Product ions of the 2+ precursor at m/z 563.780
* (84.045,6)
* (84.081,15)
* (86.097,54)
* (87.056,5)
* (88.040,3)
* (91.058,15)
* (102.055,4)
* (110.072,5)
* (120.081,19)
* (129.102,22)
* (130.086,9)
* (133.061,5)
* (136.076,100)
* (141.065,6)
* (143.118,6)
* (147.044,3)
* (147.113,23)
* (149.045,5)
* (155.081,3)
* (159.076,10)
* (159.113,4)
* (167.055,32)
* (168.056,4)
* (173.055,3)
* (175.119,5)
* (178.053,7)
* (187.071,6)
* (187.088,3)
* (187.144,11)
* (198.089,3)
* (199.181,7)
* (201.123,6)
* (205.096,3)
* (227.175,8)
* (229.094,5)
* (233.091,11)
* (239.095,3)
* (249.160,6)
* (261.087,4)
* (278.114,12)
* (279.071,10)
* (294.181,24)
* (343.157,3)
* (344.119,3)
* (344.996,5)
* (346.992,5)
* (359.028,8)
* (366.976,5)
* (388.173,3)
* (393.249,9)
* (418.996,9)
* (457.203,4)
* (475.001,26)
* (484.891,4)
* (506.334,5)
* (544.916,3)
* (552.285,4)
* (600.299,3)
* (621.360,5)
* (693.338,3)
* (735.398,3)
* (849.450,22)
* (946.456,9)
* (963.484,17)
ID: YNNNDIVFK
Confidence: 99%
Modified residues: none
Calculated monoisotopic mass: 1125.5455 Da
Matched intensity: 57%
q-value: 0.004
Protein: Conserved repeat domain protein (Fjoh_3952, A5FCV7)
Specificity: one end was not made by the enzyme
Peak annotations:
84.081: immonium K-NH3
86.097: immonium L/I
87.056: immonium N
88.040: immonium D
120.081: immonium F
129.102: y1-H2O
130.086: y1-NH3
136.076: immonium Y
147.113: y1
229.094: internal-NN
261.087: b2-NH3
278.114: b2
294.181: y2
344.119: internal-NND
393.249: y3
457.203: internal-NNDI
506.334: y4
621.360: y5
735.398: y6
849.450: y7
946.456: y8-NH3
963.484: y8

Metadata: Sample from Flavobacterium johnsoniae. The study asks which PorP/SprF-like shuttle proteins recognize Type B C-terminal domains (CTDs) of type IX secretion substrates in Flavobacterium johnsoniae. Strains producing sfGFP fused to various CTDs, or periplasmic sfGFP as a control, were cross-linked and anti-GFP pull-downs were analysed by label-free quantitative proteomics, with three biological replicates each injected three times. The sample: strain: CJ1827 (streptomycin-resistant derivative of ATCC 17061); material: cell lysate; medium: Casitone Yeast Extract (CYE); extract: anti-GFP co-immunoprecipitation after DSSO cross-linking. Enzymatic digestion was performed using trypsin. Analysis was carried out on Q Exactive Plus. Processing: isotope clusters collapsed and converted to charge 1; other peaks left as measured.